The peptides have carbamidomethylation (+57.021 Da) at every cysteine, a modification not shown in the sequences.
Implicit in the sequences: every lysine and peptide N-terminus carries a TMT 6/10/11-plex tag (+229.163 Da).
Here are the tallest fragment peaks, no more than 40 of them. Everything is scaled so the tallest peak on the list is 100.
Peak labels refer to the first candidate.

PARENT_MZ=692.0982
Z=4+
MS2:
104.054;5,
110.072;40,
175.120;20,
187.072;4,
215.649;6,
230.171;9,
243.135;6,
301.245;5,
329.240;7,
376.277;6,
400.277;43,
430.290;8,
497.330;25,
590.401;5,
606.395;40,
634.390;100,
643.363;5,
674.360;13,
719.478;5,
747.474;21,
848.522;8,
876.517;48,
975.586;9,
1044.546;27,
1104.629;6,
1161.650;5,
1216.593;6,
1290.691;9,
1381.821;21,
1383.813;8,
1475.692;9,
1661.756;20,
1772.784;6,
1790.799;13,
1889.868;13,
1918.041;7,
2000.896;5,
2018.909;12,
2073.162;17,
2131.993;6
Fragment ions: 634.390 -> b4 | 876.517 -> b6 | 400.277 -> b2 | 606.395 -> a4 | 110.072 -> imm H | 1044.546 -> y9 | 497.330 -> b3 | 747.474 -> b5 | 175.120 -> y1 | 1661.756 -> y15 | 1790.799 -> y16 | 674.360 -> y5 | 1889.868 -> y17 | 2018.909 -> y18 | 230.171 -> tag ion | 1290.691 -> b10 | 1475.692 -> y13 | 975.586 -> b7 | 430.290 -> y3 | 848.522 -> a6 | 329.240 -> b1 | 2131.993 -> y19 | 243.135 -> LE internal | 215.649 -> y3(2+) | 1104.629 -> b8 | 1216.593 -> y11 | 1772.784 -> y16-H2O | 719.478 -> a5 | 2000.896 -> y18-H2O | 104.054 -> imm M | 301.245 -> a1 | 1161.650 -> b9 | 187.072 -> EG internal
Candidate: VAPHLEVEGEMQGDAALDEDVRR [almost certain]
Mods: only the fixed ones
Elemental formula: C113[13C]4H190N33[15N]O41S
Precursor mass error: -0.6 ppm
Bonds covered: 15 of 22
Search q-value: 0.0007
Species: Cupriavidus necator

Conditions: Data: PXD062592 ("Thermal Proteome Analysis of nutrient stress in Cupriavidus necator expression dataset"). The analysed material came from Cupriavidus necator H16. The sample: strain: H16; material: cells. Proteins were proteolysed with trypsin. Instrument used: Q Exactive. The software merged each recognised isotope cluster into one peak at charge 1.